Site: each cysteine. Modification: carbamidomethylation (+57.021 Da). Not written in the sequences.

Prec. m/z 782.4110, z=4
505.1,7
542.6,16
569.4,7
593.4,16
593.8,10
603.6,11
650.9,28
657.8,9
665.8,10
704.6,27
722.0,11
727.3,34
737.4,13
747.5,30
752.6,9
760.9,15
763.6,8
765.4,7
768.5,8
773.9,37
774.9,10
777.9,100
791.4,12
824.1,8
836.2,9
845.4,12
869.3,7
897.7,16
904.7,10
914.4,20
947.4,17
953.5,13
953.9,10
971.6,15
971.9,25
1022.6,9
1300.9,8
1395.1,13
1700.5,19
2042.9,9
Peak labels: {"y7": 747.5, "y13": 1300.9, "y13^2+": 650.9, "y17^2+": 869.3, "y18^2+": 897.7, "y19^2+": 971.9, "y20": 2042.9, "y21^3+": 727.3, "b7": 791.4, "b9": 947.4, "b10^2+": 542.6, "b16^2+": 845.4, "b17^2+": 914.4, "b19^3+": 665.8, "a7": 763.6, "b18-H2O^2+ or y28^3+": 953.5, "prec-H2O^4+": 777.9}
Candidate: LRPVLPDGVHTFGAQTHPADGNVGITVTTR (probable)
Molecular formula: C137H220N42O42
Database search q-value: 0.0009
Neutral mass: 3125.615 Da
Residues the ladder does not order: L1-D7, G8-V9, A14-T16, P18-A19, D20-V23, G24-R30

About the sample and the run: The sample was sourced from Desulfonema magnum str. Montpellier. Protease used: trypsin. The instrument used was Bruker Daltonics amaZon series. Fragment masses are of low resolution, good to about 0.5 m/z.